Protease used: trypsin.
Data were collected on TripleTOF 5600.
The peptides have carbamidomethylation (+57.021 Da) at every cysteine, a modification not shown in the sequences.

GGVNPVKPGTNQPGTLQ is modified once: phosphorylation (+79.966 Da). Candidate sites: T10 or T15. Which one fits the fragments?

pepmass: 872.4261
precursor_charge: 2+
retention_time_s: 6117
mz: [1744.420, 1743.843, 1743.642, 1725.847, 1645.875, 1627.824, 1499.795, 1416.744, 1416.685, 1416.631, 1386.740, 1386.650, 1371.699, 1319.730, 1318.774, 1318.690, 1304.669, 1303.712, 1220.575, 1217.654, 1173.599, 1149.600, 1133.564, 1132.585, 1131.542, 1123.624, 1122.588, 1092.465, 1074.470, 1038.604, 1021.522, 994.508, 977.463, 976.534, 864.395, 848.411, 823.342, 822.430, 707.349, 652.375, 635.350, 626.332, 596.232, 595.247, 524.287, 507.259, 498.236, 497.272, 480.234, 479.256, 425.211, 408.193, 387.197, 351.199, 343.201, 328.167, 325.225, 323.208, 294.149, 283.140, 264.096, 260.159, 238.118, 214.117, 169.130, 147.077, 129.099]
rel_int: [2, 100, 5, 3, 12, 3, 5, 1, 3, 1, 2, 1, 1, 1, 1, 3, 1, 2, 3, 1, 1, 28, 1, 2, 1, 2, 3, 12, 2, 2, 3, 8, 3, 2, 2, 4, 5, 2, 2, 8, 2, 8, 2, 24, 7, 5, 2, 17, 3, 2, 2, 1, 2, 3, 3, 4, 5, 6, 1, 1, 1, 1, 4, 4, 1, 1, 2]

Agreement with y5 at 595.247, b11 at 1021.522 and b12 at 1149.600 is found for T15 but not for T10. The site is T15: GGVNPVKPGTNQPGT(ph)LQ.

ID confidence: 0.99
Peak identities:
147.08  y1
260.16  y2
595.25  y5
1092.47  y10
1220.58  y11
1416.69  y13
214.12  b3
328.17  b4
425.21  b5
524.29  b6
652.38  b7
1021.52  b11
1149.60  b12
343.20  y3-H3PO4
497.27  y5-H3PO4
994.51  y10-H3PO4
1074.47  y10-H2O
1122.59  y11-H3PO4
1318.69  y13-H3PO4
408.19  b5-NH3
507.26  b6-NH3
635.35  b7-NH3
1132.59  b12-NH3
1499.80  b16-H3PO4
1743.84  precursor
283.14  internal QPG
325.23  internal PVK